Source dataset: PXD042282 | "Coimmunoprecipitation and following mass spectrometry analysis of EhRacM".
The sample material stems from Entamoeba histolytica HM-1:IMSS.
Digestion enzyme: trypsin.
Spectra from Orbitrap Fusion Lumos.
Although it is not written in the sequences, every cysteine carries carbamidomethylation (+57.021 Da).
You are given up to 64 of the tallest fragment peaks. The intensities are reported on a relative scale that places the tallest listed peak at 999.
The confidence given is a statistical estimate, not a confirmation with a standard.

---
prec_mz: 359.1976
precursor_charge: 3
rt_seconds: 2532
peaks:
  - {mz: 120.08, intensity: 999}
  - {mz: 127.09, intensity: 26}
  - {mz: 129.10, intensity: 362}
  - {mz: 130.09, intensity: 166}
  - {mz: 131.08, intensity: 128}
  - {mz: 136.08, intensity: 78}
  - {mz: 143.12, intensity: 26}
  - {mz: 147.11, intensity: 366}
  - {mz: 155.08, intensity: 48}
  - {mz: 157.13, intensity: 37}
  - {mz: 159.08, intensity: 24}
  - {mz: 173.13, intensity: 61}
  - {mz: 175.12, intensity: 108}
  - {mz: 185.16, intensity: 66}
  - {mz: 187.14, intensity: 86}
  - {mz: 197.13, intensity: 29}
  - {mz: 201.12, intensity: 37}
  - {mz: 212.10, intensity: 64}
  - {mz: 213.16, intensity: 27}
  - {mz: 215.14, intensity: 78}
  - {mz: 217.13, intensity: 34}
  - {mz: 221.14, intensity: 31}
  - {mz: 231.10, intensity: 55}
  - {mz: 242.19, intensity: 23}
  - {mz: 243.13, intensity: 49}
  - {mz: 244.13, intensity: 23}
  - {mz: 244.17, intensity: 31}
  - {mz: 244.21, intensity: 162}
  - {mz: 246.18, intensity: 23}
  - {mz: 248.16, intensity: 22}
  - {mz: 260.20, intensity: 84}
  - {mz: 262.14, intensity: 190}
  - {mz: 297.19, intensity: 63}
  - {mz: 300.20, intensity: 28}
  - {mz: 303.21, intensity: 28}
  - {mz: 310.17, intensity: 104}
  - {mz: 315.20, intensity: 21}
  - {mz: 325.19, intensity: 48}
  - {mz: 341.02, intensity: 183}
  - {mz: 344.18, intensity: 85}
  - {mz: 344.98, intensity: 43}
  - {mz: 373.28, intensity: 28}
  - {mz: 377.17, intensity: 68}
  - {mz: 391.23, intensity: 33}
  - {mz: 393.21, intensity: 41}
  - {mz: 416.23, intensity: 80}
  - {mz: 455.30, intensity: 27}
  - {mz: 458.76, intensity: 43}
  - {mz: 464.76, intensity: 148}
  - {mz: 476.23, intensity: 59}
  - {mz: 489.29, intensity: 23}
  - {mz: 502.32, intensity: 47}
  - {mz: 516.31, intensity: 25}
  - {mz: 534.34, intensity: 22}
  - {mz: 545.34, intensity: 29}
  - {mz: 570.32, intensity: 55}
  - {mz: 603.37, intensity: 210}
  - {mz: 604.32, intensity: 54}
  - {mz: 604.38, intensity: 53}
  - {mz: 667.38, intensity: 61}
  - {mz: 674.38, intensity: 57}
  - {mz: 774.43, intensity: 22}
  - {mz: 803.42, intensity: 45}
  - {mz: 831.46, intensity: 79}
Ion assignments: y1 at 147.11 | y2 at 262.14 | y3 at 377.17 | y4 at 476.23 | y7 at 774.43 | y8 at 831.46 | y8^2+ at 416.23 | y9^2+ at 464.76 | y9^3+ at 310.17 | y1-H2O at 129.10 | y1-NH3 at 130.09 | y2-H2O at 244.13 | a2 at 217.13 | internal PG-CO at 127.09 | internal PG at 155.08 | internal PGG at 212.10 | internal IK at 242.19 | internal PGGI at 325.19 | imm. F at 120.08
Assignment: FPGGIKVDDK
Assignment confidence: firm, 99%
Calculated monoisotopic mass: 1074.5710 Da
Bonds covered: 7 of 9
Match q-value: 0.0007
Taxon: Entamoeba histolytica
Observed mass: 1074.571 Da